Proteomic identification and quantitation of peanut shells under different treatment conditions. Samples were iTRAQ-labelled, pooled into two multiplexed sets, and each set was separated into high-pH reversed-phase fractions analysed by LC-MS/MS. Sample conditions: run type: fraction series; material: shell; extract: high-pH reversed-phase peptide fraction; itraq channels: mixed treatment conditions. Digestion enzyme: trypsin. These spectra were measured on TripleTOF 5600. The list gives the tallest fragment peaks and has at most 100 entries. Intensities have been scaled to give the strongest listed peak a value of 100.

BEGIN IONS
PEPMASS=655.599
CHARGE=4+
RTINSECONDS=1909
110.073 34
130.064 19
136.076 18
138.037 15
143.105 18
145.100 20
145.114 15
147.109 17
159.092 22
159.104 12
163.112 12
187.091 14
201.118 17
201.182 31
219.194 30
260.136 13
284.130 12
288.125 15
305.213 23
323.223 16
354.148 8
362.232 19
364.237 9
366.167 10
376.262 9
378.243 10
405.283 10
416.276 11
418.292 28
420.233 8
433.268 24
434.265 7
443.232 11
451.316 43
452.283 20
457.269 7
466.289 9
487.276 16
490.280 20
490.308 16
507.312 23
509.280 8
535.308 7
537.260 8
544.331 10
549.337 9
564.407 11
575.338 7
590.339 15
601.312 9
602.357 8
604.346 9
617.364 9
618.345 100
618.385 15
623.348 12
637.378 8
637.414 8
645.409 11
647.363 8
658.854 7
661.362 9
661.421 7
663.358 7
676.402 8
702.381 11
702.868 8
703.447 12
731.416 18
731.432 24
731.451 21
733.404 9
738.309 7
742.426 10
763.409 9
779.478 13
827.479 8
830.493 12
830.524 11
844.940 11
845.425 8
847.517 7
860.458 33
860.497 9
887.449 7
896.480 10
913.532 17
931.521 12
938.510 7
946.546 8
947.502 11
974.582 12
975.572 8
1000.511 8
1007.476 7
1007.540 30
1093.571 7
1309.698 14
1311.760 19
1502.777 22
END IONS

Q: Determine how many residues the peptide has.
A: 19 residues long.

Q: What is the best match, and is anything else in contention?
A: [iTRAQ8plex]-GAGQIVTWVSDPMHGNTIK[iTRAQ8plex]
Probability: 0.99

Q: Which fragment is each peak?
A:
110.073 → Imm-H
159.092 → Imm-W
305.213 → whole tag
362.232 → b1
405.283 → a2
433.268 → b2
451.316 → y1
490.280 → b3
564.407 → y2
601.312 → b4-NH3
618.345 → b4
658.854 → y9^2
731.432 → b5
779.478 → y4
830.493 → b6
844.940 → y12^2
913.532 → b7-H2O
1502.777 → y11